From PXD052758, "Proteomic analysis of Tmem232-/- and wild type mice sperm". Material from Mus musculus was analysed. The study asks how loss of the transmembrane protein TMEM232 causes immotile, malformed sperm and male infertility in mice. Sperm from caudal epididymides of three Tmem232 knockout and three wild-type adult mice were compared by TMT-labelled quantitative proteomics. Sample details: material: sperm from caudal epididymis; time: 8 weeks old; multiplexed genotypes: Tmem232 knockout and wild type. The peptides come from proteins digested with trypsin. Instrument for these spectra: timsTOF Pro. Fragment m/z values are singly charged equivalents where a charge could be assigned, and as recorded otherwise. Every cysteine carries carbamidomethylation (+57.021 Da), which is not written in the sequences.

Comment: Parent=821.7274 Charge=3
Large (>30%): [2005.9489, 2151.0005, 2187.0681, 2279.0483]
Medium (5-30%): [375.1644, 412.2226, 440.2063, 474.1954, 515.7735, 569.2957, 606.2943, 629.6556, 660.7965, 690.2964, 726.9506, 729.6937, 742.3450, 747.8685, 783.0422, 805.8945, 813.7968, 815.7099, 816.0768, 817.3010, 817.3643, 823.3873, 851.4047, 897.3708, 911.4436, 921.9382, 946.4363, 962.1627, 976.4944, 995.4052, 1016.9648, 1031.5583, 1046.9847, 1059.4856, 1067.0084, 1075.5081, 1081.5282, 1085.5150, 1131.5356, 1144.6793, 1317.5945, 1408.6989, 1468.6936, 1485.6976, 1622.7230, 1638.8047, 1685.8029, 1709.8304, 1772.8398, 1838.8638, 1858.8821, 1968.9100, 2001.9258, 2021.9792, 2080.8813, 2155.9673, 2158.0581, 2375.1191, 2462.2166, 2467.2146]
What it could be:
1. ALEGSFSSPNYPKPHPELAYCV (confidence 0.90)
PTMs: only the fixed ones
Molecular formula: C112H163N27O34S
Error: +1.1 ppm
Share of listed intensity explained: 34%
Bond coverage: 10 of 21
Protein match: CUB and zona pellucida-like domain-containing protein 1 (Cuzd1, P70412)
Residues: 160-181
Organism: Mus musculus
Precursor neutral mass: 2462.160 Da
Fragment matches: y7 = 851.4047 | y9 = 1085.5150 | y16 = 1858.8821 | y17 = 2005.9489 | y18 2+ = 1046.9847 | y19 2+ = 1075.5081 | y20 = 2279.0483 | b16 = 1709.8304 | b17 = 1838.8638 | b18 2+ = 976.4944 | y19-NH3 2+ = 1067.0084 | y21-NH3 = 2375.1191 | b5-H2O = 440.2063 | b17-NH3 2+ = 911.4436 | parent-H2O 3+ = 815.7099 | int. PNY = 375.1644